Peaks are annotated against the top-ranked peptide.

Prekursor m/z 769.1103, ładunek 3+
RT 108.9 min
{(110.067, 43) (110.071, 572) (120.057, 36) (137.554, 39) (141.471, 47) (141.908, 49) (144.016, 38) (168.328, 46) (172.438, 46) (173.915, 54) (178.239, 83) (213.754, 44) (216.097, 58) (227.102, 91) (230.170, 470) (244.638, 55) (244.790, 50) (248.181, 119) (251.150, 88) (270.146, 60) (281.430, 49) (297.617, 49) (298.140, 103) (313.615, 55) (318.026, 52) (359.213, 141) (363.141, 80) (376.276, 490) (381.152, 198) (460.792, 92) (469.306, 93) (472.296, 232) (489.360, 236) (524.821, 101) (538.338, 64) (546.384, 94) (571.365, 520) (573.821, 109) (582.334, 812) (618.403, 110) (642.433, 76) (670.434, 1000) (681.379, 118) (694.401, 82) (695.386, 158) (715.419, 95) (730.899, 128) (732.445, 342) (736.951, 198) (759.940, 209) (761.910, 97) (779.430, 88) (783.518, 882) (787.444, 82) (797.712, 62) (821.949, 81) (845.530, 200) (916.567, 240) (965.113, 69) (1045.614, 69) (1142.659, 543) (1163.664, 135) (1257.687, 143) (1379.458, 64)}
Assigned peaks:
y1+	376.276
y2+	489.360
y3+	618.403
y4+	732.445
y5+	845.530
y6+	916.567
y7+	1045.614
y8+	1142.659
y9+	1257.687
y11++	761.910
b1+	359.213
b2+	472.296
b3+	571.365
b4+	670.434
b5+	783.518
b6++	460.792
b7++	524.821
b8+	1163.664
b8++	582.334
b10++	695.386
b11++	730.899
b12++	787.444
y4-NH3+	715.419
b8-NH3++	573.821
internal PE	227.102
internal IH	251.150
internal PEA	298.140
internal HQD	381.152
imm(H)	110.071
whole tag	230.170
Likeliest peptide: (tmt)-EIVVIHQDPEALNEIK(tmt)
Confidence: very strong, 99%
PTMs: a TMT 6/10/11-plex tag on the N-terminus and a TMT 6/10/11-plex tag on K16; Precursor mass error: -0.2 ppm; Share of listed intensity explained: 78%; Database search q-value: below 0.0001; Stretches of unproven order: none

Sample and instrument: The sample originates from Felis catus. Sample details: material: kidney medulla. The protease here was trypsin. Measured on Orbitrap Fusion Lumos.